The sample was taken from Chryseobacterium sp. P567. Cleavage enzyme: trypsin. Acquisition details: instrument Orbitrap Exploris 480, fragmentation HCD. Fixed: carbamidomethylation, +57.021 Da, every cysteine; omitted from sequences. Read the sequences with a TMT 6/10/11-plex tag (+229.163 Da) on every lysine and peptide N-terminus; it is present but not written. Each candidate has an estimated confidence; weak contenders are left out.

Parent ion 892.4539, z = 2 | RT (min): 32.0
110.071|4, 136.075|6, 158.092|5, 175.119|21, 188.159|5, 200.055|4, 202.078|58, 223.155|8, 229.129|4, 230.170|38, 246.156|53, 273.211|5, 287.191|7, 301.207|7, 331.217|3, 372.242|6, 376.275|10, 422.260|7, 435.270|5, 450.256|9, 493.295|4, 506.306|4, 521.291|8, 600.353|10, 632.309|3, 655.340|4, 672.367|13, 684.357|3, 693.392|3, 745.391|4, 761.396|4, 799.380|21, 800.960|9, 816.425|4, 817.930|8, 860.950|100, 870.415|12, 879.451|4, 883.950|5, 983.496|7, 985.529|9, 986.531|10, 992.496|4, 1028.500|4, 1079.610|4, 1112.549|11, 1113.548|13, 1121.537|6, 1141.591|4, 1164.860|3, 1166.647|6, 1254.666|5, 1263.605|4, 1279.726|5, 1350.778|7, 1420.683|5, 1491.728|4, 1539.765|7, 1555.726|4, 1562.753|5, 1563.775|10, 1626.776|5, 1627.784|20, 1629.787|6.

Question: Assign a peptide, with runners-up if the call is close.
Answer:
  GYAYDALEPTIDAR (99%)

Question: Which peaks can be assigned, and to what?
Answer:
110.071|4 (?), 136.075|6 (Imm-Y), 158.092|5 (y1-NH3), 175.119|21 (y1), 188.159|5 (?), 200.055|4 (?), 202.078|58 (?), 223.155|8 (?), 229.129|4 (y2-NH3), 230.170|38 (intact tag), 246.156|53 (y2), 273.211|5 (?), 287.191|7 (b1), 301.207|7 (?), 331.217|3 (?), 372.242|6 (?), 376.275|10 (?), 422.260|7 (a2), 435.270|5 (?), 450.256|9 (b2), 493.295|4 (a3), 506.306|4 (?), 521.291|8 (b3), 600.353|10 (?), 632.309|3 (y11 2+), 655.340|4 (y6-NH3), 672.367|13 (y6), 684.357|3 (b4), 693.392|3 (?), 745.391|4 (?), 761.396|4 (?), 799.380|21 (b5), 800.960|9 (?), 816.425|4 (?), 817.930|8 (?), 860.950|100 (?), 870.415|12 (b6), 879.451|4 (?), 883.950|5 (precursor-NH3 2+), 983.496|7 (b7), 985.529|9 (y9), 986.531|10 (y9 13C), 992.496|4 (?), 1028.500|4 (?), 1079.610|4 (?), 1112.549|11 (b8), 1113.548|13 (b8 13C), 1121.537|6 (?), 1141.591|4 (?), 1164.860|3 (?), 1166.647|6 (?), 1254.666|5 (?), 1263.605|4 (y11), 1279.726|5 (?), 1350.778|7 (?), 1420.683|5 (?), 1491.728|4 (?), 1539.765|7 (?), 1555.726|4 (?), 1562.753|5 (?), 1563.775|10 (?), 1626.776|5 (?), 1627.784|20 (?), 1629.787|6 (?).

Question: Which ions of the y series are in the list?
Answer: y1, y2, y6, y9 and y11.